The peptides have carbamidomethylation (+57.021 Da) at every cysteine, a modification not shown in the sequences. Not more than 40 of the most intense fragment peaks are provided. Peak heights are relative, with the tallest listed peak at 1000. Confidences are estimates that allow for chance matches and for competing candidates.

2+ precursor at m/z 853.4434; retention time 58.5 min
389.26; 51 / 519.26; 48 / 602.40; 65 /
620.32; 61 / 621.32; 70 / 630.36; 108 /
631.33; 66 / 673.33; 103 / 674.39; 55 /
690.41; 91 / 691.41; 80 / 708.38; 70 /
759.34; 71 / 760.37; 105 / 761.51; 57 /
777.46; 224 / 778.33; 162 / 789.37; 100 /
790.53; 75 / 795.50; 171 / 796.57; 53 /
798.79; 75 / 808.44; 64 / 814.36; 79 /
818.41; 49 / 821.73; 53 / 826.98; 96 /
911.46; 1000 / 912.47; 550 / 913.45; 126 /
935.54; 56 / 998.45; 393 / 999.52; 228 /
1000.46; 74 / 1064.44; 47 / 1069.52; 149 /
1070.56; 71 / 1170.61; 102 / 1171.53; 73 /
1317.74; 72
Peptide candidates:
- QLFFTASPPSPLESGK, probability 0.99
Modifications: none; Calculated mass: 1704.8723 Da; Mass error: -0.0 ppm; Intensity explained: 70%; Bond coverage: 8 of 15; From protein: Uncharacterized protein (TCDM_02804, V5BKV3); Precursor neutral mass: 1704.872 Da; Order not shown by the fragments: L2-F3, P9-S10, P11-K16
Ions assigned: 911.46 -> y(9); 912.47 -> y(9) M+1; 998.45 -> y(10); 999.52 -> y(10) M+1; 777.46 -> b(7)-H2O; 795.50 -> b(7); 1069.52 -> y(11); 630.36 -> y(6); 1170.61 -> y(12); 789.37 -> y(15)^2; 690.41 -> b(6)-H2O; 814.36 -> y(8); 1171.53 -> y(12) M+1; 1317.74 -> y(13); 1070.56 -> y(11) M+1; 708.38 -> b(6); 620.32 -> b(5)-NH3; 796.57 -> b(7) M+1; 389.26 -> b(3); 519.26 -> b(4)-NH3

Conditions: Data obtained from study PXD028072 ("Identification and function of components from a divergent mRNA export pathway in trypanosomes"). Derived from Trypanosoma cruzi Dm28c. Sample details: strain: Dm28c; genotype: wild type. Cleaved with trypsin. MS used: LTQ Orbitrap XL ETD. Fragment tolerance: 0.5 m/z.